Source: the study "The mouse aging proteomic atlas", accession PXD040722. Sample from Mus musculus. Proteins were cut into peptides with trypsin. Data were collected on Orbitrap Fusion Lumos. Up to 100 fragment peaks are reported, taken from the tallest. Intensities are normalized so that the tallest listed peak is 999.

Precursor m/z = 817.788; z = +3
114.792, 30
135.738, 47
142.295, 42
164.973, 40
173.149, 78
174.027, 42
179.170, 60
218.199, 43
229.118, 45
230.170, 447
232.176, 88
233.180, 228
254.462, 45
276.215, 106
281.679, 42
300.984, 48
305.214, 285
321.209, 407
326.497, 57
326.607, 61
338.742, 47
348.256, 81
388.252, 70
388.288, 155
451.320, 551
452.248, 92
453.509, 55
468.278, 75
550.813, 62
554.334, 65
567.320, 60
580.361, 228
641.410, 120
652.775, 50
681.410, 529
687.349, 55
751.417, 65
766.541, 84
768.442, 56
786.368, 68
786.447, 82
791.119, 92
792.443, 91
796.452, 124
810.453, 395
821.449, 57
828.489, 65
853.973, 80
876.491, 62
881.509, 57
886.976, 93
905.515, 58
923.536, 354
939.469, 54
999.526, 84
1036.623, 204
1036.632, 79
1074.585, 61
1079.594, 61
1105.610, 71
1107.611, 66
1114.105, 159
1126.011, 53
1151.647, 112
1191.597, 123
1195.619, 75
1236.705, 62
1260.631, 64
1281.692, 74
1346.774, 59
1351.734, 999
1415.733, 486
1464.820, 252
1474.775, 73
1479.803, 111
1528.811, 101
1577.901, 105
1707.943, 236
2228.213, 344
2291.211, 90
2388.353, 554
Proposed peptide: (tmtpro)-M(ox)K(tmtpro)SEAEDILETEK(tmtpro) - secure, 99%
Chemical formula: C87[13C]21H182N18[15N]6O36S; Bonds covered: 9 of 12; Species: Mus musculus
Peak assignments: y2-H2O(2+) (281.679), tag ion (305.214), y1 (451.320), b1 (452.248), b4(2+) (550.813), y7-H2O(2+) (567.320), y2 (580.361), y3 (681.410), y4-H2O (792.443), parent-CH4SO(3+) (796.452), y4 (810.453), b9(2+) (821.449), y5 (923.536), y6 (1036.623), y7 (1151.647), b6-CH4SO (1236.705), y9 (1351.734), b7 (1415.733), b8-CH4SO (1464.820), b8 (1528.811), b9-CH4SO (1577.901)